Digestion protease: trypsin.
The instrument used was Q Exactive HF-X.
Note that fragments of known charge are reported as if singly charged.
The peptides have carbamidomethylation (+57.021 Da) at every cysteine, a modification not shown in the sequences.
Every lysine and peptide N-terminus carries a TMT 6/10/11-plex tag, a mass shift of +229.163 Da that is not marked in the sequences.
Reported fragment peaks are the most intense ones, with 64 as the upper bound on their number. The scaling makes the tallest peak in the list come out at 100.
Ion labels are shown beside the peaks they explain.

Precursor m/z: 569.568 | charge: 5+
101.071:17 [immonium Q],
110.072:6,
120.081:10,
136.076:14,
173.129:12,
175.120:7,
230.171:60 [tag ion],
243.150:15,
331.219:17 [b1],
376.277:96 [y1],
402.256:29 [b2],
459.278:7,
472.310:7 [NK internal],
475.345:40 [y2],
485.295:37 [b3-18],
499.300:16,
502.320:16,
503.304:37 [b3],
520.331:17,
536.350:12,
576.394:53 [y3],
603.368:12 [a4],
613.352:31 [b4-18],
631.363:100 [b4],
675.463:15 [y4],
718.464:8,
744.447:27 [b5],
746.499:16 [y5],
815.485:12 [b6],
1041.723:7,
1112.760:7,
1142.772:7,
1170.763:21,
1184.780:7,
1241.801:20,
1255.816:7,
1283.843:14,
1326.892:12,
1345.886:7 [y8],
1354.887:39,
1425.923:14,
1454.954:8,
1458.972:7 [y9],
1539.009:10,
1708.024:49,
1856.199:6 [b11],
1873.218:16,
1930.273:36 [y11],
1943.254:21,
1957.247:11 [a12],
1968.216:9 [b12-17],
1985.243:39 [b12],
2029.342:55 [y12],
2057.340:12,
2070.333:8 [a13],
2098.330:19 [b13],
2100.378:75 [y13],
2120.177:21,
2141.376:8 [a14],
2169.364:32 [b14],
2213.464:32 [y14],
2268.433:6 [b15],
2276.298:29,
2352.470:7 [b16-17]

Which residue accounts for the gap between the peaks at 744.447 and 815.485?
Gap 71.038: alanine (A), residue mass 71.037.

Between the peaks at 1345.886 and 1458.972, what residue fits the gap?
Here the gap is 113.086, a match for leucine or isoleucine (L/I) with its residue mass of 113.084.

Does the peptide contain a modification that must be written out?
None.

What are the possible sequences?
TATQLAVNKIKEIAVTVK
Certainty: 99%